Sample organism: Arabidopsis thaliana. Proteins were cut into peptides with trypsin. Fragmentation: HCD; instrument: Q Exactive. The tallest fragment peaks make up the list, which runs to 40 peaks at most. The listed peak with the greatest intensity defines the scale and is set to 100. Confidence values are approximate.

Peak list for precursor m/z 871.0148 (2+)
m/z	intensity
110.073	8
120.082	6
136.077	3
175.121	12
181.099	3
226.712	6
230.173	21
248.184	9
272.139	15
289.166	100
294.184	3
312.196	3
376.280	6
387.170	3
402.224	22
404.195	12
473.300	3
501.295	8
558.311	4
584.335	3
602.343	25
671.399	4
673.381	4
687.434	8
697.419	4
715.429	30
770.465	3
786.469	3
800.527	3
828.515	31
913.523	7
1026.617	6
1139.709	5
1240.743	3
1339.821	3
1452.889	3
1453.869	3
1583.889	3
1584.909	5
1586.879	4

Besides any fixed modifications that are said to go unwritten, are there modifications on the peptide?
Yes, it carries a TMT 6/10/11-plex tag on the N-terminus and deamidation on N12.

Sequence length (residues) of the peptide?
It contains 14 residues.

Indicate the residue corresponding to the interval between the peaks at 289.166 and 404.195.
It works out to 115.029, which fits asparagine (N) with deamidation (residue mass 115.027).

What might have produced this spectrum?
* (+229.16)-GDVTILPTLVVN(+0.98)NR (prob. 98%)

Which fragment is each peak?
y1: 175.121
whole tag: 230.173
y2-NH3: 272.139
y2: 289.166
int. LPT-H2O: 294.184
int. LPT: 312.196
y3-NH3: 387.170
b2: 402.224
y3: 404.195
a3: 473.300
b3: 501.295
b4-H2O: 584.335
b4: 602.343
a5: 687.434
b5-H2O: 697.419
b5: 715.429
a6: 800.527
b6: 828.515
y8: 913.523
b8: 1026.617
b9: 1139.709
y11: 1240.743
y12: 1339.821

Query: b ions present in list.
b2, b3, b4, b5, b6, b8 and b9.